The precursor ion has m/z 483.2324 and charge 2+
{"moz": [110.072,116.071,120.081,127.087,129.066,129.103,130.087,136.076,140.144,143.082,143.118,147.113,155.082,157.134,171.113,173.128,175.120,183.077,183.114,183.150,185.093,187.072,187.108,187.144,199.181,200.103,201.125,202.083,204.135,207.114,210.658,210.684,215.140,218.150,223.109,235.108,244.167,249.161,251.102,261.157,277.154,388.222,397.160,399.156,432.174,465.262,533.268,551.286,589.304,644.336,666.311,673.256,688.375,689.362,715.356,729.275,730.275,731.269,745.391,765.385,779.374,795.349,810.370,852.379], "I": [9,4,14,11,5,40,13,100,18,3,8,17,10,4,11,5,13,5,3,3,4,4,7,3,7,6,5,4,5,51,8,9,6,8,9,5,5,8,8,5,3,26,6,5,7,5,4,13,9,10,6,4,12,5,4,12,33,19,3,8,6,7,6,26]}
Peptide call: LGEDYPSGK
Est. probability: 99%
Calculated monoisotopic mass: 964.4502 Da | Precursor error: +0.1 ppm | Explained intensity: 40% | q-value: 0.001 | Termini: one end was not made by the enzyme | Residues the ladder does not order: P6-S7
Fragment assignments: 129.103 [y1-H2O], 130.087 [y1-NH3], 136.076 [immonium Y], 143.118 [a2], 147.113 [y1], 171.113 [b2], 187.108 [y2-NH3], 204.135 [y2], 388.222 [y4], 533.268 [y5-H2O], 551.286 [y5], 666.311 [y6], 795.349 [y7], 852.379 [y8]

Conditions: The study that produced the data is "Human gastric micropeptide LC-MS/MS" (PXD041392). Material from Homo sapiens was analysed. enzyme=trypsin. Instrument: Orbitrap Fusion Lumos.